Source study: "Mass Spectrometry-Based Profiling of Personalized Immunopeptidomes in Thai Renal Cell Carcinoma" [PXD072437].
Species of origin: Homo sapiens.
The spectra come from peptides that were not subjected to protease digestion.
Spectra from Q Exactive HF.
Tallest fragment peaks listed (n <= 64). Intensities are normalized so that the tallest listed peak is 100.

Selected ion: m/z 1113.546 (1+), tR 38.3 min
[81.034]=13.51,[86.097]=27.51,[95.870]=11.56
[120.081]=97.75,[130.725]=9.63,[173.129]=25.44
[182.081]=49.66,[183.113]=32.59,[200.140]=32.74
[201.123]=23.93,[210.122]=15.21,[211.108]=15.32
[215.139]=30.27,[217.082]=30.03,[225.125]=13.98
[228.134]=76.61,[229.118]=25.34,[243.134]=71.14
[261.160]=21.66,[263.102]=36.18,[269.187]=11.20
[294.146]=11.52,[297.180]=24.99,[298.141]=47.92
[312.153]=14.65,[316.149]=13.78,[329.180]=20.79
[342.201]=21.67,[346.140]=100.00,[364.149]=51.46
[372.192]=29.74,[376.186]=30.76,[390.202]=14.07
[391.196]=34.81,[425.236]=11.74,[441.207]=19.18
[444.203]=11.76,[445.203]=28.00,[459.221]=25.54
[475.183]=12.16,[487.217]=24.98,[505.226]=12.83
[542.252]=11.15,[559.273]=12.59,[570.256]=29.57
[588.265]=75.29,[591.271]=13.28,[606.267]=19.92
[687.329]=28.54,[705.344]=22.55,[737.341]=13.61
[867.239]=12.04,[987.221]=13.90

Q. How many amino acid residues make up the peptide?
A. It contains 9 residues.

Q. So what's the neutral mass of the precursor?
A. 1112.539 Da. Working: subtract the proton mass 1.00728 from the m/z, then multiply by 1.

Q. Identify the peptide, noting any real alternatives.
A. ELFDTVQVY
Conf.: very strong, 99%

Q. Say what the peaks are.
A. FDT-H2O internal at 346.140, imm. F at 120.081, b5-H2O at 588.265, b2 at 243.134, FDT internal at 364.149, y1 at 182.081, DTV-H2O internal at 298.141, y3-H2O at 391.196, LFD internal at 376.186, a2 at 215.139, b6-H2O at 687.329, imm. L/I at 86.097, b4-H2O at 487.217, b6 at 705.344, TVQ internal at 329.180, b3 at 390.202, DTV internal at 316.149, b4 at 505.226

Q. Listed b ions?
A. b2, b3, b4 and b6.

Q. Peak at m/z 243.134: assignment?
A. m/z 243.134 corresponds to b2, i.e. the first 2 residues (EL), charge 1+.

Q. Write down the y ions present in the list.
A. y1.